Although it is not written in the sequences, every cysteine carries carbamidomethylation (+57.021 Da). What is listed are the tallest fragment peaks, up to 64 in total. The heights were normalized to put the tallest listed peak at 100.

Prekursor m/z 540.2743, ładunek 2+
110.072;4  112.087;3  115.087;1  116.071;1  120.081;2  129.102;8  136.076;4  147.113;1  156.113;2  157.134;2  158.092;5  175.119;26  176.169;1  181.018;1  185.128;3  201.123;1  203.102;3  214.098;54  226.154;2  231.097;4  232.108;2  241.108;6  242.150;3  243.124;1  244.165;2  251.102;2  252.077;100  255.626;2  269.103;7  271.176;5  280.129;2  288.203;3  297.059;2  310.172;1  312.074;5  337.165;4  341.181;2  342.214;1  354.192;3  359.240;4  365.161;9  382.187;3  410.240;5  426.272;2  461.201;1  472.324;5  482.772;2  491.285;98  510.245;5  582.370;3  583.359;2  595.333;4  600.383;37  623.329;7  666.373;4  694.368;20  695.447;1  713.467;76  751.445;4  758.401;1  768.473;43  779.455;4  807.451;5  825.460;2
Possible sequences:
  HLGVFS[Phospho]ALR (confidence 85%)
  GPRS[Phospho]SRALR (confidence 5%)
Modified residues: phosphorylation on S6 | Explained intensity: 29% | Cleavages seen: 4 of 8
What each peak is, assuming the first: 175.119 is y1+; 288.203 is y2+; 359.240 is y3+; 337.165 is y5++; 158.092 is y1-NH3+; 271.176 is y2-NH3+; 342.214 is y3-NH3+; 623.329 is b6-H3PO4+; 694.368 is b7-H3PO4+; 807.451 is b8-H3PO4+; 491.285 is parent-H3PO4++; 110.072 is H immonium; 112.087 is R-NH3 immonium; 120.081 is F immonium

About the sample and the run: Sample origin: Homo sapiens. Tandem mass spectra were obtained on Q Exactive HF.